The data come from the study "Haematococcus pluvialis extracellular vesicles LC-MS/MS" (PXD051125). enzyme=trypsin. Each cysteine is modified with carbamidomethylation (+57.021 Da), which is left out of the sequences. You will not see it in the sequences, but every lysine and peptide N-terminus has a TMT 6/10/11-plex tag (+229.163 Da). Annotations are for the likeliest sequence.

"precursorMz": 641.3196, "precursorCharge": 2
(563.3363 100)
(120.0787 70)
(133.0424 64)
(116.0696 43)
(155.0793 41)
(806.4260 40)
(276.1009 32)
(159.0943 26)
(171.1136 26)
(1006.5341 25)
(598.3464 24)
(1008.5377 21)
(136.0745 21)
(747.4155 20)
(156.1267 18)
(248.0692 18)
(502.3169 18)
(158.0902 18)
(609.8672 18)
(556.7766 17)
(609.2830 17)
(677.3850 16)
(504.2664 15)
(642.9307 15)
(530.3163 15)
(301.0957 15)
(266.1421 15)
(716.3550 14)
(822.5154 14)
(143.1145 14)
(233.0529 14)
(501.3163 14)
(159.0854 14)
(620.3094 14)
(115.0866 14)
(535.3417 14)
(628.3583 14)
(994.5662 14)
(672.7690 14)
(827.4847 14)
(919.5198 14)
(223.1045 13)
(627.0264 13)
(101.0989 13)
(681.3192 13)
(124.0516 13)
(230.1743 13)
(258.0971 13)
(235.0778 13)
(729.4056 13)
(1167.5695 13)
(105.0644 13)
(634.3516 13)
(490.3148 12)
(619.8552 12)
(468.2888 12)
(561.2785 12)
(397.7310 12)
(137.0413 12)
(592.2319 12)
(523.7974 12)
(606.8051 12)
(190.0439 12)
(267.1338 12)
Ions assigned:
y1 +P 116.0696
y2 +C 276.1009
b3 +SFV 563.3363
b5 +PS 747.4155
b7 +TA 919.5198
b8 +S 1006.5341
b5-H2O 729.4056
a3 535.3417
imm. F 120.0787
imm. C(cam) 133.0424
Sequences that fit:
  SFVPSTASCP, probability 95%
Chemical formula: C53[13C]4H89N12[15N]O18S | Monoisotopic mass: 1280.6274 Da | Matched intensity: 31% | Bonds covered: 5 of 9 | Precursor neutral mass: 1280.625 Da | Termini: one end was not made by the enzyme